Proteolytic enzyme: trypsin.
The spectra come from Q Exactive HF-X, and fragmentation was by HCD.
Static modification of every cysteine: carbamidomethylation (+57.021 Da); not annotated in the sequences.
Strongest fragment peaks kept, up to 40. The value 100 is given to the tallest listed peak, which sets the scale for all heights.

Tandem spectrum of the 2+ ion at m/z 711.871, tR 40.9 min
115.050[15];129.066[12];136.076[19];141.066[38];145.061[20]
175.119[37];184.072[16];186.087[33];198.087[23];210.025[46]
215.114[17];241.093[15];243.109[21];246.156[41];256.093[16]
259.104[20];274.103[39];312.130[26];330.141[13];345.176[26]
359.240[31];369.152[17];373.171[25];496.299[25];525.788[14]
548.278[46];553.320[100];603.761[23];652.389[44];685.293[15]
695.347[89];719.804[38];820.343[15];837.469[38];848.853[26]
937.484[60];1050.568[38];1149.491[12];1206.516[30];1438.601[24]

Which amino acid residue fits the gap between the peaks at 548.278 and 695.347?
The two peaks differ by 147.069; this matches phenylalanine (F), residue mass 147.068.

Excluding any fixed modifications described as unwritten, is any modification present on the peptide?
Yes. Reportable: a diglycine remnant of ubiquitin on K6.

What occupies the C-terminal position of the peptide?
Arginine, R.

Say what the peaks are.
* 175.12 = y1 +R
* 548.28 = y5
* 695.35 = y6 +F
* 937.48 = y7 +K(gg)
* 1050.57 = y8 +L
* 525.79 = y8++
* 274.10 = b3 +ASD
* 373.17 = b4 +V
* 141.07 = b2-H2O
* 256.09 = b3-H2O
* 345.18 = a4

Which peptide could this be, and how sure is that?
ASDVLK(gg)FGQSTR (0.99)

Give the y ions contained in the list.
y1, y5, y6, y7 and y8.

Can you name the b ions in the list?
b3 and b4.

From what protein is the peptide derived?
Transcriptional regulator SNIP1, contains FHA domain (A0A0F7SWK2), residues 238 to 249.

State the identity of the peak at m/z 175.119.
Peak at m/z 175.119, assigned y1: the last residue (R), charge 1+.